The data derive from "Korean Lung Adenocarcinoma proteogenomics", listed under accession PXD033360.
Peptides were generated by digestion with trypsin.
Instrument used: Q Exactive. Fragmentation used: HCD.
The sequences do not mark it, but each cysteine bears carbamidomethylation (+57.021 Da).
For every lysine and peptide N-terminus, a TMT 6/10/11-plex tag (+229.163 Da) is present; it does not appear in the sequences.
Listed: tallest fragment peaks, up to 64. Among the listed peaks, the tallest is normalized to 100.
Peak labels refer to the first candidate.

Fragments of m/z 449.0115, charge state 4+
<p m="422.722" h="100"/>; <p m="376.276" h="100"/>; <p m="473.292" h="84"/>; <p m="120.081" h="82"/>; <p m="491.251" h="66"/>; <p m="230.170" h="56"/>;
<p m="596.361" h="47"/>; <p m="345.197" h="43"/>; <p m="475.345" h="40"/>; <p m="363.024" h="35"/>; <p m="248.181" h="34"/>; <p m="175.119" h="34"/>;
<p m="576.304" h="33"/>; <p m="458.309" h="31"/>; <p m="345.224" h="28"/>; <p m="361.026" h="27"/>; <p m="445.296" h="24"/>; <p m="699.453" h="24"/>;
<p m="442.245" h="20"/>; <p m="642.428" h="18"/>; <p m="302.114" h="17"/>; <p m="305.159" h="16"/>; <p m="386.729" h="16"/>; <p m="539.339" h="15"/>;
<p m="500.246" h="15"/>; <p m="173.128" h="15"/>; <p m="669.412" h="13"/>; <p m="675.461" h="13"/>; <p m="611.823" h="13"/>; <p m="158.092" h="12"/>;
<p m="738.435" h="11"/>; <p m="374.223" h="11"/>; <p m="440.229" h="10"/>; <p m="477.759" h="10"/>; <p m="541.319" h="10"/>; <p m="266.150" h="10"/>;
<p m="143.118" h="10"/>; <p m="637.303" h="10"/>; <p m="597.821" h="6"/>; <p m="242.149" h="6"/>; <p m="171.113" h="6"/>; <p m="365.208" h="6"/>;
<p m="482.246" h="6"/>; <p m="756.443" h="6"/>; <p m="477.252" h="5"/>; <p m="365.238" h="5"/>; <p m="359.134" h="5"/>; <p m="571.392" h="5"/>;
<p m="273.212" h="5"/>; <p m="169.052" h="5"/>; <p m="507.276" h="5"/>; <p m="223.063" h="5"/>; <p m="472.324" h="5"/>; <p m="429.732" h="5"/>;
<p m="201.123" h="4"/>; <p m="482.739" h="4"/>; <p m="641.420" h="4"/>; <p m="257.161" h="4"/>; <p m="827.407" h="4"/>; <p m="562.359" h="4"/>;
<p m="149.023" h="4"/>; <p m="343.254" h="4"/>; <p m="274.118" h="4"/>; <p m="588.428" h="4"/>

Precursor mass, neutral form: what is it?
Take the m/z, subtract 1.00728, multiply what remains by 4, and you get 1792.017 Da.

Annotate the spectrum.
| m/z | ion |
|---|---|
| 158.092 | y1-NH3+ |
| 175.119 | y1+ |
| 230.170 | cleaved tag |
| 242.149 | int. IGA |
| 257.161 | y2-NH3+ |
| 345.197 | b1+ |
| 345.224 | y3+ |
| 365.208 | b4++ |
| 422.722 | b5++ |
| 458.309 | y4+ |
| 482.246 | b6-H2O++ |
| 482.739 | b6-NH3++ |
| 491.251 | b6++ |
| 500.246 | int. IRDD |
| 571.392 | y5+ |
| 576.304 | b8++ |
| 611.823 | b9++ |
| 642.428 | y6+ |
| 699.453 | y7+ |
| 827.407 | b5-NH3+ |

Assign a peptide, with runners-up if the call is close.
{"DIRDDHIGALLAVR": "99%"}

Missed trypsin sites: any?
Cleavage was missed after R3, for a total of 1.

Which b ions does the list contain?
b1, b4, b5, b6, b8 and b9.

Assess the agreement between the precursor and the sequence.
The theoretical value, m/z 449.0112, yields a relative error of +0.6 ppm.